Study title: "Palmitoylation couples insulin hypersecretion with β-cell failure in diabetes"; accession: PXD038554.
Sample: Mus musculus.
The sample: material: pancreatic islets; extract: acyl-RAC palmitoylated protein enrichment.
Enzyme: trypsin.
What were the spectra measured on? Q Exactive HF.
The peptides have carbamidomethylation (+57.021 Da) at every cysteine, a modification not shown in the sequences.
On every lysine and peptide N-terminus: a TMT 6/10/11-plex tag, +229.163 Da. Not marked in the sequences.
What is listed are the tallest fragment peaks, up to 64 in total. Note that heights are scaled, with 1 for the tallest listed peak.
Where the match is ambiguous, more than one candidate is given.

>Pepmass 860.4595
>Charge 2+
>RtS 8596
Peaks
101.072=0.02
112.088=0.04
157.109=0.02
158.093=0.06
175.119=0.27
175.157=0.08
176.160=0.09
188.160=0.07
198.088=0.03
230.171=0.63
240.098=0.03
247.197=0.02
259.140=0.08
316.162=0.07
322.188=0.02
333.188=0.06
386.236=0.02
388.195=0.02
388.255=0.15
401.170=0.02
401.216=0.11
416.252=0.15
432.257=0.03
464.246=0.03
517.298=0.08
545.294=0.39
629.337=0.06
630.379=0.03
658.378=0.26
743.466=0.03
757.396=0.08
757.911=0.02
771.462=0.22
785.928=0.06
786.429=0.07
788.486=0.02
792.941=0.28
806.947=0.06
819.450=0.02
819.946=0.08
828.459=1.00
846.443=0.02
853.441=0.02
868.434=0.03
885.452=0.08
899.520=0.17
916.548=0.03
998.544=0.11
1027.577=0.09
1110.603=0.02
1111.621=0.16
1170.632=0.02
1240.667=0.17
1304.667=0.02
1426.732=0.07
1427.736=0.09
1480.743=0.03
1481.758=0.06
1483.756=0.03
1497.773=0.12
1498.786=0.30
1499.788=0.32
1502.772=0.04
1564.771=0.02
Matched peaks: 175.119 is y1 +R; 333.188 is y3 +GT; 432.257 is y4 +V; 1304.667 is y11; 416.252 is b1 +W; 545.294 is b2 +E; 658.378 is b3 +L; 771.462 is b4 +L; 899.520 is b5 +Q; 1027.577 is b6 +Q; 157.109 is y1-H2O; 158.093 is y1-NH3; 259.140 is y2-NH3; 316.162 is y3-NH3; 629.337 is y6-CH4SO; 757.396 is y7-CH4SO; 885.452 is y8-CH4SO; 998.544 is y9-CH4SO; 1111.621 is y10-CH4SO; 1240.667 is y11-CH4SO; 1426.732 is b10-H2O; 388.255 is a1; 517.298 is a2; 630.379 is a3; 743.466 is a4; 828.459 is precursor-CH4SO++; 101.072 is imm Q; 112.088 is imm R-NH3; 230.171 is cleaved tag; 1427.736 is b10-H2O isotope
Sequence: WELLQQM[+15.9949]NVGTR [0.99]
Calculated mass: 1718.8977 Da | Mass error: +3.9 ppm | Matched intensity: 68% | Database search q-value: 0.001 | Precursor neutral mass: 1718.904 Da | Order taken from the database: M7-N8, G10-T11